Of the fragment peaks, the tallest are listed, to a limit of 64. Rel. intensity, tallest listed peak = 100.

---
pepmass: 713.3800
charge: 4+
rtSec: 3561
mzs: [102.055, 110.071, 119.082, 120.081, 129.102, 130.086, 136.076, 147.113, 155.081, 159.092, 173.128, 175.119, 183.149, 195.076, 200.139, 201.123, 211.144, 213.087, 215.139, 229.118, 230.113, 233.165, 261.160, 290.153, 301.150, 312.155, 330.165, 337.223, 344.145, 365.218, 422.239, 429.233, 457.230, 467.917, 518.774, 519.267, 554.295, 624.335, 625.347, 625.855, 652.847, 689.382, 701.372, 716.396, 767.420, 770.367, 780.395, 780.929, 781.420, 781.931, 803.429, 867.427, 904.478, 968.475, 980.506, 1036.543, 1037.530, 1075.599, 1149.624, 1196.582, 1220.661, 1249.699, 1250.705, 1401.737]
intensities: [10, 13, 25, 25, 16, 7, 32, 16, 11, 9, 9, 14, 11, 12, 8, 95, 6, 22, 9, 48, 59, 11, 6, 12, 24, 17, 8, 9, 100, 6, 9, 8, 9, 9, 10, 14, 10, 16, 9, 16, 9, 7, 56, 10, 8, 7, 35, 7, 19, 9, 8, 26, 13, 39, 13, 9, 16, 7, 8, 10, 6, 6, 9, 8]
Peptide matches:
  TQAPSLRPLEENIPGPLGPISQHGWR - 90%
Molecular formula: C127H200N38O37 | Species: Mus musculus | Precursor neutral mass: 2849.491 Da
Fragment ions:
- 102.06: immonium E
- 110.07: immonium H
- 159.09: immonium W
- 175.12: y1
- 213.09: b2-NH3
- 230.11: b2
- 301.15: b3
- 365.22: int. IPGP
- 422.24: int. PGPLG
- 467.92: y13+++
- 519.27: y9++
- 624.34: y11++
- 652.85: y12++
- 701.37: y13++
- 770.37: y6
- 980.51: y8
- 1037.53: y9
- 1401.74: y13

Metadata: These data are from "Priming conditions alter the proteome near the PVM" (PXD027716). The specimen is from Mus musculus. The study maps proteins near the Toxoplasma gondii parasitophorous vacuole membrane in infected mouse bone marrow-derived dendritic cells primed in different ways (unprimed, Pam3CSK4, IFN gamma, IFN gamma plus Pam3CSK4). Vacuole membrane regions or GBP2-positive vacuole regions were photo-biotinylated by AutoSTOMP, enriched and identified by label-free proteomics. Only one run is deposited here. Sample conditions: strain: T. gondii ME49 expressing GFP and luciferase; material: bone marrow-derived dendritic cells; treatment: Toxoplasma gondii infection; time: 2 h post-infection. Digestion enzyme: trypsin. How were the spectra acquired? On Q Exactive HF, using HCD.